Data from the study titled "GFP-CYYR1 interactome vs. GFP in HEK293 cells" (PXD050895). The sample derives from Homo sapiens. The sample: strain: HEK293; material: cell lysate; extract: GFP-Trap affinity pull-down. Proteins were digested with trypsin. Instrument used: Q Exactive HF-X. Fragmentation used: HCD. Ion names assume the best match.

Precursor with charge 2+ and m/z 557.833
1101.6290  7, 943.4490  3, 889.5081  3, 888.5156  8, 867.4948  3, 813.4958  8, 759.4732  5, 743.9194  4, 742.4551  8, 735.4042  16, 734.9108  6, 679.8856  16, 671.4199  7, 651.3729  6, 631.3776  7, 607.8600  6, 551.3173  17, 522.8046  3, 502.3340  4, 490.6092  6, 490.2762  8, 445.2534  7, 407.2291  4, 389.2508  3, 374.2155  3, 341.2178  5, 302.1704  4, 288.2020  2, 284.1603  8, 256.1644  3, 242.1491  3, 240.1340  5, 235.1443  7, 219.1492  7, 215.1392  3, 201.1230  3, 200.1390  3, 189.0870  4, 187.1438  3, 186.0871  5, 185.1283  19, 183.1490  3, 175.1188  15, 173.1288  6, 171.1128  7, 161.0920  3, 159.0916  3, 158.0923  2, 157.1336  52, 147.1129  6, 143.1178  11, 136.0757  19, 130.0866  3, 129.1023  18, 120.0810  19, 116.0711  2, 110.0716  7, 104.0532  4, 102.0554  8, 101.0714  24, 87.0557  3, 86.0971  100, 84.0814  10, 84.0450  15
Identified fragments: [(175.1188, "y1 +R"), (374.2155, "y3 +AQ"), (445.2534, "y4 +A"), (671.4199, "y6 +LI"), (742.4551, "y7 +A"), (813.4958, "y8 +A"), (189.0870, "b2 +ST"), (302.1704, "b3 +L"), (158.0923, "y1-17"), (284.1603, "b3-18"), (161.0920, "a2"), (256.1644, "internal LAA"), (84.0450, "immonium Q-17"), (86.0971, "immonium L/I"), (101.0714, "immonium Q")]
ID: STLAALIAAQR (prob. 99%)
Modified residues: none | Chemical formula: C48H87N15O15 | Calculated monoisotopic mass: 1113.6506 Da | Matched intensity: 36% | Cleavages seen: 7 of 10 | Protein match: Ribonucleoprotein PTB-binding 2 (RAVER2, Q9HCJ3) | Residues: 315-325 | Species: Homo sapiens
Looks chimeric with: ALQGSLGGVEKELTLR (3+), giving b2 185.1283, y2 288.2020, y3 389.2508, y4 502.3340, y5 631.3776, y6 759.4732, y7 888.5156, y10 1101.6290